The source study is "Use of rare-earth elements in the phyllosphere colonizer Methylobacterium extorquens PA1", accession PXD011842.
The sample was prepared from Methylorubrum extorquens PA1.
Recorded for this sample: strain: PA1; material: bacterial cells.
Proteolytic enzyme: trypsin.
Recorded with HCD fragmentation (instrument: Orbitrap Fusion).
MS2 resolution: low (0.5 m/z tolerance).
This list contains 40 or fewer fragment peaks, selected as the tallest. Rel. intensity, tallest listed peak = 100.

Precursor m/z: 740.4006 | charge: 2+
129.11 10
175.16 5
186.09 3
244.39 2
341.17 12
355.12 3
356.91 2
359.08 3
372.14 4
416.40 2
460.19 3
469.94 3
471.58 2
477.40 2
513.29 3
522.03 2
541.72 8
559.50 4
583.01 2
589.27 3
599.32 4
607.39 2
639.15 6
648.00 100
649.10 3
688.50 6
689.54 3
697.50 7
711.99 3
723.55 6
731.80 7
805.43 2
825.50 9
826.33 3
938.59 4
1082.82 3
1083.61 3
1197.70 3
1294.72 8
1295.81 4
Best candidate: GKPDGSLHEVTALR, probability 99%
Modified residues: none; Molecular formula: C63H106N20O21; Calculated mass: 1478.7841 Da; Error: +1.7 ppm; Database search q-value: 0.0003; Precursor neutral mass: 1478.787 Da
Labelled peaks:
175.16 → y1
186.09 → b2
341.17 → y3-H2O
359.08 → y3
460.19 → y4
469.94 → y8++
513.29 → y9++
541.72 → y10++
559.50 → y5
599.32 → y11++
648.00 → y12++
688.50 → y6
689.54 → y6 isotope
711.99 → y13++
825.50 → y7
826.33 → y7 isotope
938.59 → y8
1082.82 → y10
1197.70 → y11
1294.72 → y12
1295.81 → y12 isotope